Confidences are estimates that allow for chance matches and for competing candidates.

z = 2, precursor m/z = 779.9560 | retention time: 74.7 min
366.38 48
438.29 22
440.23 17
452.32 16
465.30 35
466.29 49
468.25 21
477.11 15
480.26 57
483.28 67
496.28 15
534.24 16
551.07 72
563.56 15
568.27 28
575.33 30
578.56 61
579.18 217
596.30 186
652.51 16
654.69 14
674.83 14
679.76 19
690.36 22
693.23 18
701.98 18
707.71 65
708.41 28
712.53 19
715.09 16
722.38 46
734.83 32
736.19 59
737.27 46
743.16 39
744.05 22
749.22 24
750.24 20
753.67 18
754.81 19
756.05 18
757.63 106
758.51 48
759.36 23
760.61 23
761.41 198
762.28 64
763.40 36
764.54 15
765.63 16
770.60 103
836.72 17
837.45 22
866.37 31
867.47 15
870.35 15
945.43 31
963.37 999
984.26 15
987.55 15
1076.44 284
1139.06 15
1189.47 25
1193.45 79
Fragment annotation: 466.29 (b5-NH3); 483.28 (b5); 568.27 (a6); 579.18 (b6-NH3); 596.30 (b6); 722.38 (y7); 770.60 (precursor-H2O++); 837.45 (b9); 945.43 (y10-H2O); 963.37 (y10); 1076.44 (y11); 1193.45 (b13)
Proposed sequence: GVVNILPGSGSLVGQR[Label:13C(6)] - 99%
Formula: C61[13C]6H117N21O21
Calculated mass: 1557.8934 Da
Matched intensity: 56%
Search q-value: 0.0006
Protein's organism: Mus musculus

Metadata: Source organism: Mus musculus. Sample details: strain: TtT/GF; material: cultured cells; silac mix: vehicle (light) and SB431542 TGFβ receptor I inhibitor (heavy); fraction: fraction 23. For digestion, trypsin was used. Measured on LTQ Orbitrap. Fragments were measured at unit resolution, so match them within 0.5 m/z.